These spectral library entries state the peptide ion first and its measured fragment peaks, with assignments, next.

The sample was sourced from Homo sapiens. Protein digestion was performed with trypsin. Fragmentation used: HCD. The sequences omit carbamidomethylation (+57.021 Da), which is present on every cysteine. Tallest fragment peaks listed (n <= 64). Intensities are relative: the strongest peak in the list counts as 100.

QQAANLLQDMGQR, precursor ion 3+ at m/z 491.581
(734.326 100) "y6"
(606.267 57) "y5"
(609.300 45) "b6-NH3"
(626.327 33) "b6"
(513.242 26) "b5"
(717.299 26) "y6-NH3"
(608.316 22) "b6-H2O"
(360.199 20) "y3"
(175.119 16) "y1"
(210.026 15)
(101.072 12) "a1"
(120.081 11)
(495.232 11) "b5-H2O"
(311.135 11) "b3-NH3"
(716.315 11) "y6-H2O"
(847.410 10) "y7"
(496.215 10) "b5-NH3"
(257.125 10) "b2"
(110.072 9)
(203.020 8)
(382.173 8) "b4-NH3"
(178.054 7)
(294.029 7)
(370.208 7) "int(AANL)"
(240.098 6) "b2-NH3"
(134.994 6)
(129.103 6)
(592.274 5)
(104.053 5) "Imm-M"
(358.660 5) "y6-H2O++"
(481.241 5)
(244.093 5) "int(QD)"
(160.043 4)
(343.173 4) "y3-NH3"
(276.019 4)
(242.150 4) "int(LQ)"
(399.199 4) "b4"
(598.330 4) "a6"
(129.066 4)
(176.020 4)
(739.411 4) "b7"
(722.385 3) "b7-NH3"
(192.015 3)
(591.289 3)
(498.268 3)
(103.022 3)
(286.151 3) "y2-NH3"
(580.322 3)
(326.146 3)
(186.088 3) "int(AN)"
(430.977 3)
(553.371 3)
(451.194 3)
(221.030 3)
(118.999 2)
(227.066 2)
(303.177 2) "y2"
(101.006 2)
(722.199 2)
(226.083 2)
(157.097 2)
(381.189 2) "b4-H2O"
(280.068 2)
(358.107 2)
Estimated probability: 0.99